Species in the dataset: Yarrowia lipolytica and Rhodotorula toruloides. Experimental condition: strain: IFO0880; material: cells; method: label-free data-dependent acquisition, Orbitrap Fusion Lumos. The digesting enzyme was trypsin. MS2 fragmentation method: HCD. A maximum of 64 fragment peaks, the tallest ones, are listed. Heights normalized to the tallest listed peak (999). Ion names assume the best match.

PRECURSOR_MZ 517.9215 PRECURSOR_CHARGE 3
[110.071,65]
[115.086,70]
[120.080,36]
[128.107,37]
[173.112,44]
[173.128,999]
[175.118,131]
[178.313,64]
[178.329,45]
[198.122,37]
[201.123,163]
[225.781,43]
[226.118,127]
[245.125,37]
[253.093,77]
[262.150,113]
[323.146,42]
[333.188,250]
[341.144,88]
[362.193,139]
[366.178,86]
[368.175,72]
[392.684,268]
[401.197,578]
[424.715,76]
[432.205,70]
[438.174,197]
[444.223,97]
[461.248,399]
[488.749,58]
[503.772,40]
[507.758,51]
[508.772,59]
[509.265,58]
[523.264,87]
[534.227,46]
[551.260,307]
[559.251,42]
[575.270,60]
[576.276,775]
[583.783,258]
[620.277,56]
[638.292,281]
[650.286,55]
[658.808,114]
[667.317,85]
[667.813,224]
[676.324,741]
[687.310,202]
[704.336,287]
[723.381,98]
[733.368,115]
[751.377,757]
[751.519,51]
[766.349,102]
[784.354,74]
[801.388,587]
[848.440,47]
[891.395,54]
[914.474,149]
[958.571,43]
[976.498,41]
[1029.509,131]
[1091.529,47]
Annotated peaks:
110.071  H immonium
173.128  a2
175.118  y1
201.123  b2
226.118  internal PQ
245.125  y2-NH3
253.093  internal HD
262.150  y2
323.146  internal GQH
333.188  y3
341.144  internal PQD
366.178  internal HDL
392.684  y7-NH3 2+
401.197  y7 2+
424.715  b8 2+
438.174  internal GQHD
444.223  y4-NH3
461.248  y4
488.749  b9 2+
523.264  b5
559.251  y5-NH3
575.270  y10-NH3 2+
576.276  y5
583.783  y10 2+
620.277  b6-H2O
638.292  b6
667.317  y12-H2O 2+
667.813  y12-NH3 2+
676.324  y12 2+
687.310  y6-NH3
704.336  y6
723.381  a7
733.368  b7-H2O
751.377  b7
784.354  y7-NH3
801.388  y7
848.440  b8
914.474  y8
976.498  b9
1029.509  y9
1091.529  b10
Best candidate: SLGQHDLPQDQASR
Confidence: 0.99
Modifications: none; Chemical formula: C63H102N22O24; Calculated mass: 1550.7437 Da; Precursor mass error: -0.7 ppm; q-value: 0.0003; Observed mass: 1550.743 Da